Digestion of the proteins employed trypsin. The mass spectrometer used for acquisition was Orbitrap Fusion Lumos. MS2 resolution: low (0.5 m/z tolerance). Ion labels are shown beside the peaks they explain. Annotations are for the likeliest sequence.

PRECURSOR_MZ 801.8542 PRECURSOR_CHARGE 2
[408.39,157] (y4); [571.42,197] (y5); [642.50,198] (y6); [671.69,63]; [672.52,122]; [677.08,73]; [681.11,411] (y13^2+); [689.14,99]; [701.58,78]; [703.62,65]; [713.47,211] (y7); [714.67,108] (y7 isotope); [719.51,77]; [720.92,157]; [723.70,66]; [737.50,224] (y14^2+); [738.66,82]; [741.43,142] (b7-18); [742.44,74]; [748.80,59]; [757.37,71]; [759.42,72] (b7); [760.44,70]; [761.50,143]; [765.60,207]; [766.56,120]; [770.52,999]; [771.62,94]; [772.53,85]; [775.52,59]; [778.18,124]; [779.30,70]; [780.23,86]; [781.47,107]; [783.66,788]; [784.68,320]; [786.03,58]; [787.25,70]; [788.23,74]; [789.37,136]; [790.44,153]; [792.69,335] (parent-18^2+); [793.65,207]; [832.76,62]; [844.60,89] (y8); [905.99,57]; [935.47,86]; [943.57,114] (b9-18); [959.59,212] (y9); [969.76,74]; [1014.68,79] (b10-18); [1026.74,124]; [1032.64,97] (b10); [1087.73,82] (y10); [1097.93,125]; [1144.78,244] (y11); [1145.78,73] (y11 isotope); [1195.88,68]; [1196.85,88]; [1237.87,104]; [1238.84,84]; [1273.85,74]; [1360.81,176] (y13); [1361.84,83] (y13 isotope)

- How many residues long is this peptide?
  Residues: 15.

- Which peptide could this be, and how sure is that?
  EISEGQDMAAYSSSK 99%

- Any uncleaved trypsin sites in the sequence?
  The peptide contains none.

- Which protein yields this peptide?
  NAD-dependent epimerase/dehydratase domain-containing protein (SELMODRAFT_272082, D8T222), residues 339 to 353; it is shared, with other genes numbering 1.